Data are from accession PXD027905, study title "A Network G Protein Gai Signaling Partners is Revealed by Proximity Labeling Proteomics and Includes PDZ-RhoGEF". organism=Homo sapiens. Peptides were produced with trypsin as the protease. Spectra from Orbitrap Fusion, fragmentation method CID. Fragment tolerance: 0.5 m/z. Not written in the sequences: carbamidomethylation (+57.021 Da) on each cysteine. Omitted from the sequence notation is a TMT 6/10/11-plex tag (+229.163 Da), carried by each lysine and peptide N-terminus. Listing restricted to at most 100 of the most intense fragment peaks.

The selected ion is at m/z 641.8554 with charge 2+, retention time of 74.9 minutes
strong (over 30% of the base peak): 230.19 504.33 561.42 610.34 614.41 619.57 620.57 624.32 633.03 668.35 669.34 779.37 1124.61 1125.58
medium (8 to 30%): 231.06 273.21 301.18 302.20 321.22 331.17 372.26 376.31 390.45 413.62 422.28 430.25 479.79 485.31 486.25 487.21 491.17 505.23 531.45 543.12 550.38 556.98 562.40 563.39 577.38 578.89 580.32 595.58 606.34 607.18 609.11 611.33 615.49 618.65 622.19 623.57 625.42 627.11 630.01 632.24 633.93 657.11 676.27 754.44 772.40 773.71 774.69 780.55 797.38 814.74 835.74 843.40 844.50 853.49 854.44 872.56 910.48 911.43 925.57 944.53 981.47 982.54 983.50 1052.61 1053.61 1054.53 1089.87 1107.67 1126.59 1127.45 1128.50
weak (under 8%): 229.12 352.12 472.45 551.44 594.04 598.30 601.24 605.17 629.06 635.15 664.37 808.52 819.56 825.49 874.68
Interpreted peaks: y5 = 611.33, y6 +G = 668.35, y7 +E = 797.38, y8 +L = 910.48, y9 +A = 981.47, b1 +A = 301.18, b2 +A = 372.26, b3 +L = 485.31, b4 +E = 614.41, b6 +GT = 772.40, b7 +A = 843.40, b8 +T = 944.53, b9 +Y = 1107.67, b6-H2O = 754.44, b7-H2O = 825.49, a1 = 273.21, b4 isotope = 615.49, b7 isotope = 844.50, y8 isotope = 911.43
Possible sequences: {"AALEGTATYR at M+1": "90%", "AEFSDQK": "10%"}
Chemical formula: C53[13C]4H93N14[15N]O18; Calculated monoisotopic mass: 1280.6928 Da; Backbone bonds with an ion: 9 of 9; Measured neutral mass: 1281.696 Da (M+1 peak); Order taken from the database: none